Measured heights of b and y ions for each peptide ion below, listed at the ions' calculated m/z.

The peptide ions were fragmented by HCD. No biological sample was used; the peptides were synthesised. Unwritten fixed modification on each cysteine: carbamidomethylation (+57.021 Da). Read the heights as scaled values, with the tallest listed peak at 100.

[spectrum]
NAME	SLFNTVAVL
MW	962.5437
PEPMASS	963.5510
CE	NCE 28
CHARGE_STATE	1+
#mass	abundance	Ion
201.123	29	b2
231.170	7	y2
348.192	33	b3
462.235	48	b4
563.282	100	b5
662.351	55	b6
733.388	90	b7
832.456	38	b8

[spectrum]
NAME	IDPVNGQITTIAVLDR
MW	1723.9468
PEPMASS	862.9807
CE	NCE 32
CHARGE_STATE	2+
#mass	abundance	Ion
175.119	31	y1
229.118	11	b2
290.146	9	y2
326.171	20	b3
403.230	21	y3
425.239	7	b4
502.298	15	y4
539.282	4	b5
573.336	36	y5
596.304	5	b6
686.420	18	y6
724.362	7	b7
748.925	43	y14 2+
787.467	28	y7
806.439	1	y15 2+
837.446	4	b8
888.515	100	y8
1001.599	64	y9
1129.658	23	y10
1186.679	64	y11
1300.722	90	y12
1399.790	11	y13
1496.843	6	y14

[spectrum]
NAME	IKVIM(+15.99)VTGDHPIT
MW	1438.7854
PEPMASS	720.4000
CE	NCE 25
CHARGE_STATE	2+
#mass	abundance	Ion
233.150	1	y2
242.186	30	b2
330.202	46	y3
341.255	20	b3
454.339	7	b4
467.261	7	y4
493.734	1	y9 2+
555.802	17	b10 2+
582.288	1	y5
599.810	2	y11 2+
601.374	5	b5
604.329	16	b11 2+
639.310	10	y6
660.871	100	b12 2+
663.858	18	y12 2+
700.443	9	b6
740.357	16	y7
801.490	6	b7
839.426	11	y8
858.512	1	b8
973.539	6	b9
986.461	15	y9
1099.545	20	y10
1110.598	32	b10
1198.614	28	y11

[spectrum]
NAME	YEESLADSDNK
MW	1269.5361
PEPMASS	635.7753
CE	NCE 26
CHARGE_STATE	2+
#mass	abundance	Ion
147.113	2	y1
261.156	11	y2
293.113	89	b2
376.183	3	y3
422.156	22	b3
463.215	16	y4
489.722	1	y9 2+
509.188	10	b4
554.244	2	y10 2+
578.242	22	y5
622.272	6	b5
649.279	61	y6
693.309	3	b6
762.363	23	y7
808.336	2	b7
849.395	50	y8
978.437	100	y9
1010.395	2	b9
1107.480	16	y10

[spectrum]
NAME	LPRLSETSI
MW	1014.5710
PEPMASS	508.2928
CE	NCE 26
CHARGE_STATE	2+
#mass	abundance	Ion
132.102	53	y1
211.144	1	b2
219.134	87	y2
320.182	11	y3
348.706	5	b6 2+
367.245	4	b3
399.229	13	b7 2+
442.745	19	b8 2+
449.224	1	y4
451.751	10	y8 2+
480.329	3	b4
567.361	7	b5
649.340	1	y6
696.404	46	b6
797.452	94	b7
805.441	6	y7
884.484	100	b8
902.494	24	y8

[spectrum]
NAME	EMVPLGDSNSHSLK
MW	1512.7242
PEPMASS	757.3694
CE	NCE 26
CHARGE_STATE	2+
#mass	abundance	Ion
261.090	26	b2
347.229	1	y3
360.159	8	b3
529.267	2	y10 2+
577.794	100	y11 2+
627.317	16	b6
772.395	4	y7
887.422	2	y8
944.443	14	y9
1057.527	5	y10
1154.580	55	y11
1253.648	2	y12